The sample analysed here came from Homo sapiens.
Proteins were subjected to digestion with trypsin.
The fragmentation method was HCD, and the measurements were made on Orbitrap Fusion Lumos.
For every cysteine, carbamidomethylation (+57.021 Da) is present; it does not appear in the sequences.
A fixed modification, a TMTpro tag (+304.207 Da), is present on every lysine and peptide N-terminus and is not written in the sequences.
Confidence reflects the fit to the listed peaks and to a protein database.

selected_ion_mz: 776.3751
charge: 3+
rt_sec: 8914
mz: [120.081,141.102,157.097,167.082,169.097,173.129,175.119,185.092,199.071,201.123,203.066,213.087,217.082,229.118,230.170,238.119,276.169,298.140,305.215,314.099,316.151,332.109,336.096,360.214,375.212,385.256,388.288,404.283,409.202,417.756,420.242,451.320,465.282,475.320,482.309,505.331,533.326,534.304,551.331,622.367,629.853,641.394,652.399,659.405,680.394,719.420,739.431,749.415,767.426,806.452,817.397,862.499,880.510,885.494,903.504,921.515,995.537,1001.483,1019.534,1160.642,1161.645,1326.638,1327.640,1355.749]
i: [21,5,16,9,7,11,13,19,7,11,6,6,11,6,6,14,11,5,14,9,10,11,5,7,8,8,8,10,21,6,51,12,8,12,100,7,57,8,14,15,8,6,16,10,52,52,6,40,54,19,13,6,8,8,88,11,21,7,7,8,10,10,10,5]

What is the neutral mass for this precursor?
First m/z − 1.00728, then × 3: 2326.103 Da.

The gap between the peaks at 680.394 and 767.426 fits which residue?
Observed difference: 87.032. Matching residue: serine (S). Residue mass: 87.032.

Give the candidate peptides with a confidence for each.
DLFSLDSEDPSPAS[Phospho]PPLR [0.99]

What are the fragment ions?
  120.081 imm(F)
  141.102 int PA-CO
  157.097 int PS-CO
  167.082 int PS-H2O
  169.097 int PA
  173.129 int SL-CO
  175.119 y1
  185.092 int PS
  199.071 int SE-H2O
  201.123 int SL
  203.066 int DS
  213.087 int DP
  217.082 int SE
  229.118 int LD
  276.169 y5-H3PO4^2
  305.215 whole tag
  314.099 int DSE-H2O
  316.151 y5-H2O^2
  332.109 int DSE
  336.096 int PAS[Phospho]
  360.214 y7-H3PO4^2
  385.256 y3
  409.202 y7^2
  420.242 b1
  465.282 y4-NH3
  482.309 y4
  505.331 a2
  533.326 b2
  551.331 y5-H3PO4
  622.367 y6-H3PO4
  652.399 a3
  680.394 b3
  719.420 y7-H3PO4
  739.431 a4
  749.415 b4-H2O
  767.426 b4
  806.452 y8-H3PO4
  817.397 y7
  862.499 b5-H2O
  880.510 b5
  903.504 y9-H3PO4
  995.537 b6
  1001.483 y9
  1326.638 b9
  1327.640 b9+i

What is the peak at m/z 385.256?
Ion: y3. m/z: 385.256. Corresponds to the last 3 residues (PLR), charge 1+.

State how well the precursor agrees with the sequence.
Theory gives m/z 776.3758; the error is then -0.9 ppm.